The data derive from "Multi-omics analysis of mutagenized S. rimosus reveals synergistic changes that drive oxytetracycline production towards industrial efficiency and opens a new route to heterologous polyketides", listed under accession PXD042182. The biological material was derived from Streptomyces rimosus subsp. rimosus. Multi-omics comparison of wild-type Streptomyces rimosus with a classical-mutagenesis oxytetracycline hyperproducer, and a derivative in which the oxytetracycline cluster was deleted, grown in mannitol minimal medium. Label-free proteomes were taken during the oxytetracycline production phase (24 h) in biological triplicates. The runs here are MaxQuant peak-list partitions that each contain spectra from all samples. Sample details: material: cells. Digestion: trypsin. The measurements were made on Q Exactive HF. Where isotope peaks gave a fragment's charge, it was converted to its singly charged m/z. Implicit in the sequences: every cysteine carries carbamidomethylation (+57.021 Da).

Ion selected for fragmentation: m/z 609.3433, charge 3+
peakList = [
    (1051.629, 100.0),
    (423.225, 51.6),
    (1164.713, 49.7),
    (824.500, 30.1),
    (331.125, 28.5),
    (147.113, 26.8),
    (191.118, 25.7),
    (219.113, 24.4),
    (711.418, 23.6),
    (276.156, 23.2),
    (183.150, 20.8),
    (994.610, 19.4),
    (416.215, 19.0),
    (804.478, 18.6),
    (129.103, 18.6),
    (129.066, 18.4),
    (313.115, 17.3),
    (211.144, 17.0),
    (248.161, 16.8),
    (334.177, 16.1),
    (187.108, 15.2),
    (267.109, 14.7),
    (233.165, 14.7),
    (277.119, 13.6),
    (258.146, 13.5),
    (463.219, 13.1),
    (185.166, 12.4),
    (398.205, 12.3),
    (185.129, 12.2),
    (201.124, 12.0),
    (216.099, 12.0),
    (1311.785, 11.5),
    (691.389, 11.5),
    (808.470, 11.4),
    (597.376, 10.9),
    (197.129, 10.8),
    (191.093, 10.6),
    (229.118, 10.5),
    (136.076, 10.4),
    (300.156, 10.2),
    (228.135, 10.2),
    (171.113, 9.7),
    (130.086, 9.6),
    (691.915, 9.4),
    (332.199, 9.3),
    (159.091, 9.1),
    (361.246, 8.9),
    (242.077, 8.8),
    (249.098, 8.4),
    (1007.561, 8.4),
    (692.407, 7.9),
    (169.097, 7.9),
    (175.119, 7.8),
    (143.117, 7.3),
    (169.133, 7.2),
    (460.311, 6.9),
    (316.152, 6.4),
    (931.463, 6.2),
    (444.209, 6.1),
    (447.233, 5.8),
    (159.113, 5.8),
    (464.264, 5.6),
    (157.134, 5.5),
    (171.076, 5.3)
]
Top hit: AGSDIAFLGGIINHVLTK
Certainty: very strong
Next best: none
PTMs: none | Theoretical neutral mass: 1825.0098 Da | Error: -0.9 ppm | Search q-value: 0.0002 | From protein: Formate dehydrogenase-O major subunit (fdoG, A0ABY3ZCY6) | Taxon: Streptomyces rimosus
Matched peaks:
* 147.113 = y1
* 248.161 = y2
* 361.246 = y3
* 460.311 = y4
* 597.376 = y5
* 711.418 = y6
* 824.500 = y7
* 994.610 = y9
* 1051.629 = y10
* 1164.713 = y11
* 1311.785 = y12
* 691.915 = y13(2+)
* 129.066 = b2
* 216.099 = b3
* 331.125 = b4
* 444.209 = b5
* 129.103 = y1-H2O
* 130.086 = y1-NH3
* 313.115 = b4-H2O
* 416.215 = a5
* 143.117 = int. LG-CO
* 157.134 = int. IA-CO
* 171.113 = int. LG
* 185.129 = int. IA
* 191.118 = int. AF-CO
* 201.124 = int. DI-CO
* 219.113 = int. AF
* 228.135 = int. IN
* 229.118 = int. DI
* 300.156 = int. DIA
* 316.152 = int. SDI
* 332.199 = int. IAF
* 464.264 = int. INHV